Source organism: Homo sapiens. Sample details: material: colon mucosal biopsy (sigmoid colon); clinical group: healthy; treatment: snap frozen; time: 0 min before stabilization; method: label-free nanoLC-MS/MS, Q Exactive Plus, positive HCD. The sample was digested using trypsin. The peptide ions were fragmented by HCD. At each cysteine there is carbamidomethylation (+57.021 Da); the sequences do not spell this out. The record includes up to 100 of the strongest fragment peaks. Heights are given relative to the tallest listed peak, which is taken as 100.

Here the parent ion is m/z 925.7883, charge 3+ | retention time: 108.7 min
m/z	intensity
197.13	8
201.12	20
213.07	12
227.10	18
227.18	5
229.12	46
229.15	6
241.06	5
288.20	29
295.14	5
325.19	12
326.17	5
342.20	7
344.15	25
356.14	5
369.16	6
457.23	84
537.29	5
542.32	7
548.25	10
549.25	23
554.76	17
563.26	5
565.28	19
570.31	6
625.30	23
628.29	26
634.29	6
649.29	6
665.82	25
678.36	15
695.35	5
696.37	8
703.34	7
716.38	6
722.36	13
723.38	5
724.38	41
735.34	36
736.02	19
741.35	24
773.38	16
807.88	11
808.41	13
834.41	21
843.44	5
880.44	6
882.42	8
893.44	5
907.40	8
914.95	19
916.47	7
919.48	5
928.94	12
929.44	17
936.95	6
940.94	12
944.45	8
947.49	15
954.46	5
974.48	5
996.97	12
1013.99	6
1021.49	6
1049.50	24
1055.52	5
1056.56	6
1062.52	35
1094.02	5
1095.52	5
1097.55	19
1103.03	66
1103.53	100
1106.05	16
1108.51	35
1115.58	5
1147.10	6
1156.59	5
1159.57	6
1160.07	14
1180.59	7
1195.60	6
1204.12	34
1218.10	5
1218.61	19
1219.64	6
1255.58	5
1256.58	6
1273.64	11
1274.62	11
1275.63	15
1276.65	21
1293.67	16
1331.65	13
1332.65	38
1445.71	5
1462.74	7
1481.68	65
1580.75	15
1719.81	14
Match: LDLDIPVQHYVPEFPEKEYEGEK at M+1
Confidence: 0.85
Alternatives: LDLDIPVQ(deam)HYVPEFPEKEYEGEK, 0.05
Modifications: none | Molecular formula: C128H188N28O41 | Calculated monoisotopic mass: 2773.3487 Da | Measured neutral mass: 2774.343 Da (M+1 peak) | Order not shown by the fragments: L1-D2, P6-Q8, H9-Y10, P12-E13, P15-E16, K17-K23
Identified fragments (first sequence): 882.42 (y7); 1108.51 (y9); 554.76 (y9++); 1255.58 (y10); 628.29 (y10++); 1481.68 (y12); 741.35 (y12++); 1580.75 (y13); 940.94 (y15++); 1103.03 (y18++); 1159.57 (y19++); 1273.64 (y21++); 229.12 (b2); 342.20 (b3); 457.23 (b4); 570.31 (b5); 1293.67 (b11); 1094.02 (y18-H2O++); 1276.65 (b11-NH3); 201.12 (a2); 542.32 (a5); 325.19 (int(PVQ)); 344.15 (int(DLD)); 724.38 (int(PVQHYV)); 1103.53 (y18++ isotope); 1160.07 (y19++ isotope); 1256.58 (y10 isotope)